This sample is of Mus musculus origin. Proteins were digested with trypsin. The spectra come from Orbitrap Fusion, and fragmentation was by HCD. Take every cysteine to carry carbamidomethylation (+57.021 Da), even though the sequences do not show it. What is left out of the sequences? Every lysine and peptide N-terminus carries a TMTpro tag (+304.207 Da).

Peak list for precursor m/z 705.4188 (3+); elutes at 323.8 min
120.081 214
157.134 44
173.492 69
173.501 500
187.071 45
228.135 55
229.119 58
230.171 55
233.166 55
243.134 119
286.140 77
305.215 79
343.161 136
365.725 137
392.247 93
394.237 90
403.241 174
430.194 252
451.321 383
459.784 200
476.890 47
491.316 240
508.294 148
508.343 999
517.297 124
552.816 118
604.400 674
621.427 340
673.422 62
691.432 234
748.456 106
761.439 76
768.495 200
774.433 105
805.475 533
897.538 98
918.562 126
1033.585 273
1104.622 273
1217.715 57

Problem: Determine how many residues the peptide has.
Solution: 15 residues long.

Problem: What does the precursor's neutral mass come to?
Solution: Taking the proton mass 1.00728 off the m/z and then multiplying by 3 gives 2113.235 Da.

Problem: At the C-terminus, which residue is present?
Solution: K, lysine.

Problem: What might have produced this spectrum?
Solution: SVISGGLDALEFIGK (prob. 0.99)

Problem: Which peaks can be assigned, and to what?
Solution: y2 = 508.343 | b3 = 604.400 | b6 = 805.475 | y1 = 451.321 | y3 = 621.427 | b9 = 1104.622 | b8 = 1033.585 | b2 = 491.316 | b4 = 691.432 | Imm-F = 120.081 | y4 = 768.495 | internal-GGLD = 343.161 | b7 = 918.562 | internal-LE = 243.134 | b5 = 748.456 | y5 = 897.538 | b1 = 392.247 | whole tag = 305.215 | internal-GLD = 286.140 | b4-H2O = 673.422 | internal-LD = 229.119 | b10 = 1217.715 | internal-GGL = 228.135 | internal-DA = 187.071